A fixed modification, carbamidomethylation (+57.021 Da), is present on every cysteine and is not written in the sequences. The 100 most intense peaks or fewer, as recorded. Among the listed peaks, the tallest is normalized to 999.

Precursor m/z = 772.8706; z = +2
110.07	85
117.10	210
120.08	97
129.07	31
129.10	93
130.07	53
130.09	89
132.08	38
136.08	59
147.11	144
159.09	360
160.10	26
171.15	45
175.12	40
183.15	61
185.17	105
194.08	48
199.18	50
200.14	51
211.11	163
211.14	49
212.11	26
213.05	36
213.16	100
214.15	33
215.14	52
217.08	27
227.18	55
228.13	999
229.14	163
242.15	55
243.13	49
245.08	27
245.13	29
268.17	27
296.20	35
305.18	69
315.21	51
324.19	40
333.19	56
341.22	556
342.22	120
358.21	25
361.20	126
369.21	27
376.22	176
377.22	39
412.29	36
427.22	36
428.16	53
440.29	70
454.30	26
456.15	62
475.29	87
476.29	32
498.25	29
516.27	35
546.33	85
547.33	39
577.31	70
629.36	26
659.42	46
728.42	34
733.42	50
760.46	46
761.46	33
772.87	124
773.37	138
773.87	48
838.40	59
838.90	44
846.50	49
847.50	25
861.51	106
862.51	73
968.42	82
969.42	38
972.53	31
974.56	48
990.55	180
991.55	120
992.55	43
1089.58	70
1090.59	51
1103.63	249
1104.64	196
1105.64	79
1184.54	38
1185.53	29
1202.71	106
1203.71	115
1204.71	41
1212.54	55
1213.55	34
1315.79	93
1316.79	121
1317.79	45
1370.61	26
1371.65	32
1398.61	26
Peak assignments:
159.09  W immonium
147.11  y1
773.37  parent 2+ iso1
772.87  parent 2+
120.08  F immonium
129.10  y1-H2O
130.09  y1-NH3
968.42  b8
1089.58  y8
577.31  y4
456.15  b4
333.19  y2
1212.54  b10
428.16  a4
1090.59  y8 iso1
733.42  y5
846.50  y6
773.87  parent 2+ iso2
974.56  y7
969.42  b8 iso1
213.05  b2
1213.55  b10 iso1
160.10  W immonium iso1
Interpretation: DN(-nh3)GWDQLRPFWK (confidence 0.70)

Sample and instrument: The digesting enzyme was trypsin. Fragmentation used: HCD.